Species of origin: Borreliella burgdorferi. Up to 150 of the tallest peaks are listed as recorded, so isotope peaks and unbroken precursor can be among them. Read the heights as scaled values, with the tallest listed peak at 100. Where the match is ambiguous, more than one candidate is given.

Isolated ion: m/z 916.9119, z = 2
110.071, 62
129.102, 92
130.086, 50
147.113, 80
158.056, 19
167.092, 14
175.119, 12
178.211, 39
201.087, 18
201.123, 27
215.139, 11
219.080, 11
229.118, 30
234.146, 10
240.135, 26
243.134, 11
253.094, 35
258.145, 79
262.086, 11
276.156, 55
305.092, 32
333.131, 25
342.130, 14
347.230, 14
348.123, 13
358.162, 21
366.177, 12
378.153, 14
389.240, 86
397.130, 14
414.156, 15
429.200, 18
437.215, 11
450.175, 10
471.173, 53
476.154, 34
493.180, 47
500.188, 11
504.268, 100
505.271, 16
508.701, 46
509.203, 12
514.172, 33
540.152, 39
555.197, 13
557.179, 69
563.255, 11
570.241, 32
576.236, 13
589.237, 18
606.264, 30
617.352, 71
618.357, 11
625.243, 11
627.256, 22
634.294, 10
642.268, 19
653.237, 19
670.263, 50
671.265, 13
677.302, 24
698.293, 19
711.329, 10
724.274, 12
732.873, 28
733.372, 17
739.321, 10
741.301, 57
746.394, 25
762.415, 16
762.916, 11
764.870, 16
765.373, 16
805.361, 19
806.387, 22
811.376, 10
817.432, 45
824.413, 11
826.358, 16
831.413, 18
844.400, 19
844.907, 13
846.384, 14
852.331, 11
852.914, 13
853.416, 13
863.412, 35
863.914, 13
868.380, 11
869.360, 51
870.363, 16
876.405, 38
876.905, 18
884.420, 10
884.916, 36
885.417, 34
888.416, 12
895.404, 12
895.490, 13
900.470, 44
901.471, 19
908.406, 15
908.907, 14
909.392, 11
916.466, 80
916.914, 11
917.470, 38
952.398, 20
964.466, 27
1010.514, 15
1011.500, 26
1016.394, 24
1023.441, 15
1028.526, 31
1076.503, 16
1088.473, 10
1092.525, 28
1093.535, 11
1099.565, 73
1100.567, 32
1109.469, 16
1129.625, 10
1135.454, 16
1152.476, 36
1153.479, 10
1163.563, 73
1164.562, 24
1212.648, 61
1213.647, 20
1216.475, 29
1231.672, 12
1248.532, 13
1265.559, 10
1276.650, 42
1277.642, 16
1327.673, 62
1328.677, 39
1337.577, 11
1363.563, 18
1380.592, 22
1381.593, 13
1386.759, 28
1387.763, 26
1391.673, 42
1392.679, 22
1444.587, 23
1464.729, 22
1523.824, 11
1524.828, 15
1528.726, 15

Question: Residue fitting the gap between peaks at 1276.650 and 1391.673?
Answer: A gap of 115.023 fits aspartate (D), residue mass 115.027.

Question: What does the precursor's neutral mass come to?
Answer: In daltons, 1831.809, from (m/z − 1.00728) × 2.

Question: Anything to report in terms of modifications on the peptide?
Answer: Yes. Reportable: acetylation on the N-terminus, deamidation on N1, oxidation on M2 and oxidation on M8.

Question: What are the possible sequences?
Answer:
  (+42.01)-N(+0.98)M(+15.99)HDLAQM(+15.99)AEIDLEK [90%]

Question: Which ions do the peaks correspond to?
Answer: imm. H (110.071); y1-H2O (129.102); y1-NH3 (130.086); y1 (147.113); AE internal (201.087); DL-CO internal (201.123); EI-CO internal (215.139); M(+15.99)A internal (219.080); DL internal (229.118); EI internal (243.134); HD internal (253.094); y2-H2O (258.145); y2 (276.156); M(+15.99)AE internal (348.123); EID internal (358.162); HDL internal (366.177); y3 (389.240); AEID internal (429.200); HDLA internal (437.215); b8-NH3 2+ (500.188); y4 (504.268); y4 iso1 (505.271); b8 2+ (508.701); b8 2+ iso1 (509.203); y5 (617.352); y5 iso1 (618.357); b5 (670.263); b5 iso1 (671.265); b6-NH3 (724.274); y13-CH4SO 2+ (732.873); y13-CH4SO 2+ iso1 (733.372); b6 (741.301); y6 (746.394); y13 2+ (764.870); y13 2+ iso1 (765.373); b7-CH4SO (805.361); y7 (817.432); b7-NH3 (852.331); b7 (869.360); b7 iso1 (870.363); prec-CH4SO 2+ (884.916); prec-CH4SO 2+ iso1 (885.417); y8-CH4SO (900.470); y8-CH4SO iso1 (901.471); prec-NH3 2+ (908.406); prec-NH3 2+ iso1 (908.907); prec 2+ (916.914); b8-CH4SO (952.398); y8 (964.466); b8 (1016.394); y9-CH4SO (1028.526); y9 (1092.525); y9 iso1 (1093.535); y10-CH4SO (1099.565); y10-CH4SO iso1 (1100.567); b10-CH4SO (1152.476); b10-CH4SO iso1 (1153.479); y10 (1163.563); y10 iso1 (1164.562); y11-CH4SO (1212.648); y11-CH4SO iso1 (1213.647); b10 (1216.475); b11-CH4SO (1265.559); y11 (1276.650); y11 iso1 (1277.642); y12-CH4SO (1327.673); y12-CH4SO iso1 (1328.677); b12-CH4SO (1380.592); b12-CH4SO iso1 (1381.593); y12 (1391.673); y12 iso1 (1392.679); b12 (1444.587); y13-CH4SO (1464.729); y13 (1528.726)